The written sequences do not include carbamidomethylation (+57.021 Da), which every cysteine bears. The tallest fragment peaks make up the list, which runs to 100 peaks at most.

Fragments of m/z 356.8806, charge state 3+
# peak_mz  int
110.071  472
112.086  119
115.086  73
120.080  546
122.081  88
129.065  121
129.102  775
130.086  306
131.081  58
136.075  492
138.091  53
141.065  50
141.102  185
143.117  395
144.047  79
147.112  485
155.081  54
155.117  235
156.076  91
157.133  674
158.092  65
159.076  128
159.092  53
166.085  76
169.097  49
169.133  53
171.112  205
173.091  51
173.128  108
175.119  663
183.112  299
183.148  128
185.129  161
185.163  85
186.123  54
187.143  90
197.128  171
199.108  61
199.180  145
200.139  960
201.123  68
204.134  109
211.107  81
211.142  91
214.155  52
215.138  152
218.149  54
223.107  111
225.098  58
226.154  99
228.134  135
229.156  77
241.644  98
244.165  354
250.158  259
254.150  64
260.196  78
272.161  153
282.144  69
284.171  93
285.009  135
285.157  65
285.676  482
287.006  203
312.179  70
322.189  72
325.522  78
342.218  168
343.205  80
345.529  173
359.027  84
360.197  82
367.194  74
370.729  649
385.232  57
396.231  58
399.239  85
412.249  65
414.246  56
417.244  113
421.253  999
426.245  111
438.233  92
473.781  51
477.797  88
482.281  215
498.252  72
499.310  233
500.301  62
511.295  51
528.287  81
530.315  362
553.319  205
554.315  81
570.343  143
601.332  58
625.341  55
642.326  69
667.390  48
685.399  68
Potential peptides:
  NLTGIAPARR (confidence 99%)
Modifications: none; Molecular formula: C45H81N17O13; Theoretical neutral mass: 1067.6200 Da; Precursor error: -0.0 ppm; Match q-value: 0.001; Observed mass: 1067.620 Da; Specificity: one end was not made by the enzyme; Order not shown by the fragments: P7-R9
Peaks accounted for:
175.119 y1
499.310 y4
250.158 y4 2+
570.343 y5
285.676 y5 2+
342.218 y6 2+
370.729 y7 2+
421.253 y8 2+
477.797 y9 2+
228.134 b2
158.092 y1-NH3
385.232 y3-NH3
482.281 y4-NH3
241.644 y4-NH3 2+
553.319 y5-NH3
412.249 y8-H2O 2+
211.107 b2-NH3
200.139 a2
254.150 int. LTG-H2O
272.161 int. LTG
112.086 R-NH3 immonium

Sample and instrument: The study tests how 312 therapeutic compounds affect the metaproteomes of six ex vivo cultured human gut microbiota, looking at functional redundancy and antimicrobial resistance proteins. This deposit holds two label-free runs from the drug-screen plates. Recorded for this sample: organism: human gut metagenome; material: feces (ex vivo cultured gut microbiota). For digestion, trypsin was used. Peptides were fragmented with HCD and the spectra were recorded on Orbitrap Exploris 480.